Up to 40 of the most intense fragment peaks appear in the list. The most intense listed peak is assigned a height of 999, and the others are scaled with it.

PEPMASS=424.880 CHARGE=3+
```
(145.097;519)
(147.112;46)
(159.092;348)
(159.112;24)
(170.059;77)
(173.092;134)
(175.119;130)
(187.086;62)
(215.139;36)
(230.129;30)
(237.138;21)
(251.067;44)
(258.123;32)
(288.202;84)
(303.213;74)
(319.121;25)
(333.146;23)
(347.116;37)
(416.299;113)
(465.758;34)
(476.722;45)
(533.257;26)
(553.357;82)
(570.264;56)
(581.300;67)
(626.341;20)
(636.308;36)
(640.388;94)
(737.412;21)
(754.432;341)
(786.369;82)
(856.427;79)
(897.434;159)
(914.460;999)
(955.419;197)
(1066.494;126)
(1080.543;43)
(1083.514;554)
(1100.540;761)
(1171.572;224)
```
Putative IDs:
1. TAWC[Carbamidomethyl]NSHLRK (99%)
Elemental formula: C54H85N19O15S | Calculated mass: 1271.6193 Da | Intensity explained: 77% | Residues whose order the peaks leave open: none
Fragment ions: 147.112 y(1) +K, 303.213 y(2) +R, 416.299 y(3) +L, 553.357 y(4) +H, 640.388 y(5) +S, 754.432 y(6) +N, 914.460 y(7) +C[Carbamidomethyl], 1100.540 y(8) +W, 1171.572 y(9) +A, 173.092 b(2) +TA, 897.434 y(7)-NH3, 1083.514 y(8)-NH3, 145.097 a(2), 230.129 int. AW-CO, 258.123 int. AW, 319.121 int. WC[Carbamidomethyl]-CO, 347.116 int. WC[Carbamidomethyl], 159.092 imm. W

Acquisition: Sample species: Homo sapiens. Experimental condition: material: kidney glomeruli (laser-microdissected, FFPE biopsy); clinical group: membranous nephropathy. Digestion enzyme: trypsin. Instrument = Q Exactive.